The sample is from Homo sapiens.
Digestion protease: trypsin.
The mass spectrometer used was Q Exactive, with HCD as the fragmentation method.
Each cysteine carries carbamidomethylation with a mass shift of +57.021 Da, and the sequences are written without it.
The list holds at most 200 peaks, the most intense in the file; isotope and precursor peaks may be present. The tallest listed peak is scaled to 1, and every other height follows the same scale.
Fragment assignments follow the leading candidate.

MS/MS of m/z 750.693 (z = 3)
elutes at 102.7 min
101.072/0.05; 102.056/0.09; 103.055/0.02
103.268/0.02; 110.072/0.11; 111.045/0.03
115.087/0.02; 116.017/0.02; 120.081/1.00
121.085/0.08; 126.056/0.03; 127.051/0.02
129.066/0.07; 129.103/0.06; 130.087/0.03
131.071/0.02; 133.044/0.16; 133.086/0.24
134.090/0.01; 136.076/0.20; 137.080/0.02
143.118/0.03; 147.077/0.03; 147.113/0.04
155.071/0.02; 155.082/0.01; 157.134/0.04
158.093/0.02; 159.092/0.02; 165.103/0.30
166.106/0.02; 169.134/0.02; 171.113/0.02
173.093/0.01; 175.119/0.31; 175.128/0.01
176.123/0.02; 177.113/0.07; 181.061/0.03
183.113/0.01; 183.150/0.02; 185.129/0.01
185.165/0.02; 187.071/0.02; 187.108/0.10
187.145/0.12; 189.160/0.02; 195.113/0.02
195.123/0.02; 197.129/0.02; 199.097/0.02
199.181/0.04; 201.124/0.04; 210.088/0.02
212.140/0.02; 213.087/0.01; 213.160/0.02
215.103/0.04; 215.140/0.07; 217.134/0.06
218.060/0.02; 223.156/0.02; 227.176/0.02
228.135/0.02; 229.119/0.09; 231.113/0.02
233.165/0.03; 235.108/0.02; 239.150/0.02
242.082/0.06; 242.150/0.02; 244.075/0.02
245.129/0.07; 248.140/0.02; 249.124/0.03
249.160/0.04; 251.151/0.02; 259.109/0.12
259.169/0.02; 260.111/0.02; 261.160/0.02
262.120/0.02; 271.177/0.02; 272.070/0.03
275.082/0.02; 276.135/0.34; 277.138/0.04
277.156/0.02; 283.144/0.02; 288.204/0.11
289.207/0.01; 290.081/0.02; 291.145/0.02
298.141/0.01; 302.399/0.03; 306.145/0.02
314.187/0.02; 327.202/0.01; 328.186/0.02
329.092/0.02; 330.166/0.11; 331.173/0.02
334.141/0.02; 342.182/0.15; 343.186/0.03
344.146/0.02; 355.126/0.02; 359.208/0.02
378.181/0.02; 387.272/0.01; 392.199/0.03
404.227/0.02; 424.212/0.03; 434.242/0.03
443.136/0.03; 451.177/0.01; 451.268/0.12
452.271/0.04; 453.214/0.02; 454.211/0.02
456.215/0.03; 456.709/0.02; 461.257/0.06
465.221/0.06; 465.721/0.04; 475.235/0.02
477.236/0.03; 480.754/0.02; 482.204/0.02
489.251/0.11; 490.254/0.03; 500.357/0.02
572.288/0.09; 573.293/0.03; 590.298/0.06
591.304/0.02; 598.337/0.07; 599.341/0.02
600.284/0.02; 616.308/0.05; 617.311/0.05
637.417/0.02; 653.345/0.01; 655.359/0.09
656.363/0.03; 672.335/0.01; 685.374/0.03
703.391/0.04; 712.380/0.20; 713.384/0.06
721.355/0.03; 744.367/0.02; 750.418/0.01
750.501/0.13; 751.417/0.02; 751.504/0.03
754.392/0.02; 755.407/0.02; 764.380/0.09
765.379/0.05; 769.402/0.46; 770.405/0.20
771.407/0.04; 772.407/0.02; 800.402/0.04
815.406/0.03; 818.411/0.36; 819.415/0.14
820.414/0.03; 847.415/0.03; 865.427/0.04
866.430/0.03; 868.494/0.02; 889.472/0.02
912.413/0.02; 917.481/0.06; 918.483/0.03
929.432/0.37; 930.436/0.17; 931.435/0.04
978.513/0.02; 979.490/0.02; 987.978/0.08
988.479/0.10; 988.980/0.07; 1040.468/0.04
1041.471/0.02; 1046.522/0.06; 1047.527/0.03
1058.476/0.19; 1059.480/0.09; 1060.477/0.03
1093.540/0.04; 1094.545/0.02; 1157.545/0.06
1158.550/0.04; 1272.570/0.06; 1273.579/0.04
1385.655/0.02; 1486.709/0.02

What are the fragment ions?
101.072 imm. Q, 102.056 imm. E, 120.081 imm. F, 121.085 imm. F M+1, 133.044 imm. C(cam), 136.076 imm. Y, 137.080 imm. Y M+1, 158.093 y1-NH3, 175.119 y1, 176.123 y1 M+1, 187.108 internal-DV-CO, 187.145 internal-TL-CO, 195.113 internal-PP, 197.129 internal-TL-H2O, 201.124 internal-LD-CO, 215.103 internal-DV, 215.140 internal-TL, 217.134 internal-PF-CO, 218.060 internal-CG, 229.119 internal-LD, 231.113 internal-FT-H2O, 245.129 internal-PF, 248.140 a2, 249.124 internal-FT, 249.160 internal-YI-CO, 259.109 b2-NH3, 260.111 b2-NH3 M+1, 262.120 internal-GGF, 271.177 y2-NH3, 272.070 internal-EC-H2O, 275.082 internal-CGG, 276.135 b2, 277.138 b2 M+1, 277.156 internal-YI, 288.204 y2, 289.207 y2 M+1, 290.081 internal-EC, 328.186 y5^2, 330.166 internal-TLD, 331.173 internal-TLD M+1, 342.182 internal-PPF, 343.186 internal-PPF M+1, 344.146 internal-DVE, 392.199 internal-PFF, 434.242 y3-NH3, 451.268 y3, 452.271 y3 M+1, 453.214 b4-NH3, 456.709 y8-NH3^2, 465.221 y8^2, 465.721 y8^2 M+1, 477.236 internal-FTLD, 489.251 internal-PPFF, 490.254 internal-PPFF M+1, 590.298 internal-PPFFT, 591.304 internal-PPFFT M+1, 598.337 y4, 599.341 y4 M+1, 600.284 b5-NH3, 655.359 y5, 656.363 y5 M+1, 712.380 y6, 713.384 y6 M+1, 721.355 internal-PFFTLD, 764.380 b6, 765.379 b6 M+1, 769.402 y7, 770.405 y7 M+1, 771.407 y7 M+2, 772.407 y7 M+3, 847.415 b7-H2O, 865.427 b7, 866.430 b7 M+1, 912.413 y8-NH3, 929.432 y8, 930.436 y8 M+1, 931.435 y8 M+2, 978.513 b8, 987.978 y17^2, 988.479 y17^2 M+1, 988.980 y17^2 M+2, 1040.468 y9-H2O, 1041.471 y9-H2O M+1, 1058.476 y9, 1059.480 y9 M+1, 1060.477 y9 M+2, 1093.540 b9, 1094.545 b9 M+1, 1157.545 y10, 1158.550 y10 M+1, 1272.570 y11, 1273.579 y11 M+1, 1385.655 y12, 1486.709 y13

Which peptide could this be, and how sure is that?
FQPPFFTLDVECGGGFYIR
Match confidence: firm

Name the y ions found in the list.
y1, y2, y3, y4, y5, y6, y7, y8, y9, y10, y11, y12, y13 and y17.